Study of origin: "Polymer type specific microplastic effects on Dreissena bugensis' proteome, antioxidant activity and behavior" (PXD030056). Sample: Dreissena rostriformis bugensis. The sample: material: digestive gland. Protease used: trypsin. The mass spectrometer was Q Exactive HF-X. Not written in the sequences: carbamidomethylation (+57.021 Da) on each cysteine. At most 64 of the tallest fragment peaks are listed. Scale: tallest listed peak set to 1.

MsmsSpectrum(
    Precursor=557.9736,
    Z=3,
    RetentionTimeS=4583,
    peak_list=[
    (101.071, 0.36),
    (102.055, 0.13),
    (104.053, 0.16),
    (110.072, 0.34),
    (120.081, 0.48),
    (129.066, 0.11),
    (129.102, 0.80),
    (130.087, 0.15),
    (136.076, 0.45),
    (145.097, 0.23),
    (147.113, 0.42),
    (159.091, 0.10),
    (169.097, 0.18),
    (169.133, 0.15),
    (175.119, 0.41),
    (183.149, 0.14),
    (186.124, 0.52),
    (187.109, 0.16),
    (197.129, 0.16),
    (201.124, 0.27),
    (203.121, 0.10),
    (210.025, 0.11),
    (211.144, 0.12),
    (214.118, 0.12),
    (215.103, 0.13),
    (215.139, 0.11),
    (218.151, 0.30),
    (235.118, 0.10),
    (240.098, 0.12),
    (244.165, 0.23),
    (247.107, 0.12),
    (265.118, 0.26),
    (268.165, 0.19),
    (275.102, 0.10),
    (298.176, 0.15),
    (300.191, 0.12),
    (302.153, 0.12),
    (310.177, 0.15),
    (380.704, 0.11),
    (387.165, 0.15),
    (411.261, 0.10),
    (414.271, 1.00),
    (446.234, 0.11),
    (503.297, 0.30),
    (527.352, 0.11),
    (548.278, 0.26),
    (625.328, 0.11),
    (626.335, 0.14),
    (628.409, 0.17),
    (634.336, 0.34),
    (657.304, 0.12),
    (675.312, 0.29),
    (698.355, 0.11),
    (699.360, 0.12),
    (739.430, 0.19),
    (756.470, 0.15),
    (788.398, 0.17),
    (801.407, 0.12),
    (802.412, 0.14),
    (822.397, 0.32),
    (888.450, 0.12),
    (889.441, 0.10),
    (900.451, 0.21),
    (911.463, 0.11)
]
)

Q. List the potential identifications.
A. CKITDGLQQTIPVAK
Confidence in the match: 99%

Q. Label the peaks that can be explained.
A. {"y4": 414.271, "y1-H2O": 129.102, "y1": 147.113, "imm(Q)": 101.071, "y2": 218.151, "b6": 675.312, "y2-NH3": 201.124, "int. PVA": 268.165, "y7-NH3": 739.430, "b7": 788.398, "y6": 628.409, "y1-NH3": 130.087, "y7": 756.470, "y3-NH3": 300.191, "b6-H2O": 657.304, "y5": 527.352, "int. TIPV": 411.261}

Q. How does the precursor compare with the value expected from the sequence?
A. With a calculated m/z of 557.9748, the error comes to -2.1 ppm.

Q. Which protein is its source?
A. Uncharacterized protein (DPMN_118122, A0A9D4JN80, Dreissena polymorpha), residues 2874 to 2888.

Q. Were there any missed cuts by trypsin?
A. Missed cleavage count: 1; located after K2.

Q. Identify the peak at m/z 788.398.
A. The peak at m/z 788.398 comes from b7, that is, the first 7 residues (CKITDGL), charge 1+.